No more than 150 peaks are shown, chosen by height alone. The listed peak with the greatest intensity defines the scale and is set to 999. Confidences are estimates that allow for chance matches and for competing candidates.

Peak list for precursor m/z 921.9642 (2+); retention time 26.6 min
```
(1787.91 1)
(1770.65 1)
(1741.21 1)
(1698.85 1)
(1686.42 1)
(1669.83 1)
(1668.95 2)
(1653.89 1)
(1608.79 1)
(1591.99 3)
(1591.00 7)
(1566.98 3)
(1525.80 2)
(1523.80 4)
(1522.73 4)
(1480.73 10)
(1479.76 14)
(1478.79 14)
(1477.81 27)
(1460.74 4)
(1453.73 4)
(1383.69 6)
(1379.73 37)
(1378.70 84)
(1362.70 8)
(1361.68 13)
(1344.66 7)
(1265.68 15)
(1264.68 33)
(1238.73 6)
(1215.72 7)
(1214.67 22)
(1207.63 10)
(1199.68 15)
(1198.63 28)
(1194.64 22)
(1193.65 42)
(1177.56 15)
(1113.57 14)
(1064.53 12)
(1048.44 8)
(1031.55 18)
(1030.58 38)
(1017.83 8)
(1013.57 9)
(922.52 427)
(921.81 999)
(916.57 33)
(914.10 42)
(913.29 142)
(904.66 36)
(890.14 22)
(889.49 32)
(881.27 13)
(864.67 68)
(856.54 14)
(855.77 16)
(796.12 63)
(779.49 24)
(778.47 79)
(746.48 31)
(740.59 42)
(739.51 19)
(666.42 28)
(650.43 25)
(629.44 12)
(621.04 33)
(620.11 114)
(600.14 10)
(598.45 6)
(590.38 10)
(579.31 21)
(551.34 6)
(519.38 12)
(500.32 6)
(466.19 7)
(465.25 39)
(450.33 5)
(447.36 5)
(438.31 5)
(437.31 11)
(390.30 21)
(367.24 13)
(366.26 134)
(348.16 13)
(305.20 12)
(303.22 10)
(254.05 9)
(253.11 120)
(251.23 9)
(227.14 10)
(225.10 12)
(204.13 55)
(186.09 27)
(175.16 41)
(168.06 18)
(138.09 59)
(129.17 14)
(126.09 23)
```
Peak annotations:
175.16 → y1 +R
303.22 → y2 +K
390.30 → y3 +S
519.38 → y4 +E
666.42 → y5 +F
779.49 → y6 +L
916.57 → y7 +H
1030.58 → y8 +N
1193.65 → y9 +Y
1264.68 → y10 +A
1378.70 → y11 +N
1477.81 → y12 +V
739.51 → y12 2+
1591.00 → y13 +L
796.12 → y13 2+
864.67 → y14 2+ +H
253.11 → b2 +DH
366.26 → b3 +L
465.25 → b4 +V
579.31 → b5 +N
650.43 → b6 +A
1064.53 → b9 +YNH
1177.56 → b10 +L
1453.73 → b12 +FE
1013.57 → y8-NH3
1361.68 → y11-NH3
1460.74 → y12-NH3
348.16 → b3-H2O
447.36 → b4-H2O
1522.73 → b13-H2O
1523.80 → b13-NH3
225.10 → a2
437.31 → a4
551.34 → a5
913.29 → p-H2O 2+
367.24 → b3 isotope
466.19 → b4 isotope
1031.55 → y8 isotope
1194.64 → y9 isotope
1265.68 → y10 isotope
1362.70 → y11-NH3 isotope
1379.73 → y11 isotope
1478.79 → y12 isotope
1591.99 → y13 isotope
Candidate: DHLVNAYNHLFESKR, firm
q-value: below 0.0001
Source protein: Peptidyl-prolyl cis-trans isomerase FKBP3 (Fkbp3, Q62446)
Position in protein: 57-71
Neutral mass: 1841.914 Da

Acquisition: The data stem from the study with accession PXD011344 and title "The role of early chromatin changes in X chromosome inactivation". Sample from Mus musculus. Conditions of this sample: strain: TX1072 female embryonic stem cell line or derived clone; material: embryonic stem cell nuclear extract; extract: anti-FLAG immunoprecipitation, on-bead digest. Proteins were proteolysed with trypsin. Acquired on Orbitrap Fusion with HCD. Fragment masses are of low resolution, good to about 0.5 m/z.